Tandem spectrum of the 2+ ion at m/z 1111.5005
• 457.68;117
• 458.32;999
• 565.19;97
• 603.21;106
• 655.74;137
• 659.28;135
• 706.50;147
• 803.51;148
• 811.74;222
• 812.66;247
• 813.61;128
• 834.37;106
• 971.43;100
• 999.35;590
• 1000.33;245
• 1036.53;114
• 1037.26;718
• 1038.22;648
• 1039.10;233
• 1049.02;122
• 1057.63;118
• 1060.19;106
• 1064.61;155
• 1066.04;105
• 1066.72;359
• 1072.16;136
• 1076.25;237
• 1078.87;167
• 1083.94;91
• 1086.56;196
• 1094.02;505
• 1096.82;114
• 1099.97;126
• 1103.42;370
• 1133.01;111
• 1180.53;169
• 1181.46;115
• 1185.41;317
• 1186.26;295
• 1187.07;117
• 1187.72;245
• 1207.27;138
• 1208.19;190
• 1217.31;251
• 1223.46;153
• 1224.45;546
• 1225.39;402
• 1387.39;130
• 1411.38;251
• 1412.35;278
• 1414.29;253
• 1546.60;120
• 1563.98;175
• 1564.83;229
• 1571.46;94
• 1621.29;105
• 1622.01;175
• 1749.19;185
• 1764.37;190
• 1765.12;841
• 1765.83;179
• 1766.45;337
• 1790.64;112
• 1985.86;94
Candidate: (+229.16)-LN(+0.98)GSGPGWWPEC(+57.02)TC(+57.02)TNR - likely
Neutral mass: 2220.986 Da
Peaks accounted for:
y8 1037.26
y9 1223.46
y15 1764.37
b2 458.32
b5 659.28
b8 999.35
b9 1185.41
b11 1411.38
b12 1571.46
precursor-NH3²⁺ 1103.42
b8 13C 1000.33
b9 13C 1186.26

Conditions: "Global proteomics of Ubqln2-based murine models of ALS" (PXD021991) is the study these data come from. Species listed for the study: Homo sapiens and Mus musculus. Conditions of this sample: material: hippocampus; tmt channels: Ubqln2 knockout and wild type littermates mixed; method: TMT10-plex SPS-MS3, Orbitrap Fusion; fraction: 9. Enzymatic digestion was performed using trypsin. Fragmentation used: CID. Fragment tolerance: 0.5 m/z.